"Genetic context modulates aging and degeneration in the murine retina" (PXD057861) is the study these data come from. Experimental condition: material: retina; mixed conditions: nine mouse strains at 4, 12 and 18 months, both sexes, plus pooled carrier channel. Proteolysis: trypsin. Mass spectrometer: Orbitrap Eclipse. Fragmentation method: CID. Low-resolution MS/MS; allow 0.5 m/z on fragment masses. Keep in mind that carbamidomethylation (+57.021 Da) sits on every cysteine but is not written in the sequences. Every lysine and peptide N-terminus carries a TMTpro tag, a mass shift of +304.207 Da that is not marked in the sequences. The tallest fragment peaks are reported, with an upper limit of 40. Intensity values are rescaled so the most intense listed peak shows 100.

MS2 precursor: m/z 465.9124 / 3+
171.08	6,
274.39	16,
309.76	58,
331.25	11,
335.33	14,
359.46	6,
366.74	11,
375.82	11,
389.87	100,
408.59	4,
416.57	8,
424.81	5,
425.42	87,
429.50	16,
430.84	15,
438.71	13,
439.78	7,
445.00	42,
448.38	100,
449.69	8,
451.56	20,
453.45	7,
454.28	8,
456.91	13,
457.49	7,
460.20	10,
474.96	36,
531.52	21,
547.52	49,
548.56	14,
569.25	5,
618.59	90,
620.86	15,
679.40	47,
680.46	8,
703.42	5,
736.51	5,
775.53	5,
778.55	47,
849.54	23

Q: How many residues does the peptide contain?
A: It contains 10 residues.

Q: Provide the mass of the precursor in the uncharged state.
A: M = (m/z − 1.00728) × 3 = 1394.715 Da.

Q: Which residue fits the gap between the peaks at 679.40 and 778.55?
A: Here the gap is 99.15, a match for valine (V) with its residue mass of 99.07.

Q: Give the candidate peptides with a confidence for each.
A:
#1 SDDGVAVICR 99%

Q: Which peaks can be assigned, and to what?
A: 274.39 [y4^2]; 309.76 [y5^2]; 335.33 [y2]; 359.46 [y6^2]; 389.87 [b5^2]; 416.57 [b6-H2O^2]; 425.42 [b6^2]; 448.38 [y3]; 460.20 [p-H2O^3]; 474.96 [b7^2]; 531.52 [b8^2]; 547.52 [y4]; 548.56 [y4 M+1]; 618.59 [y5]; 679.40 [b4]; 680.46 [b4 M+1]; 778.55 [b5]; 849.54 [b6]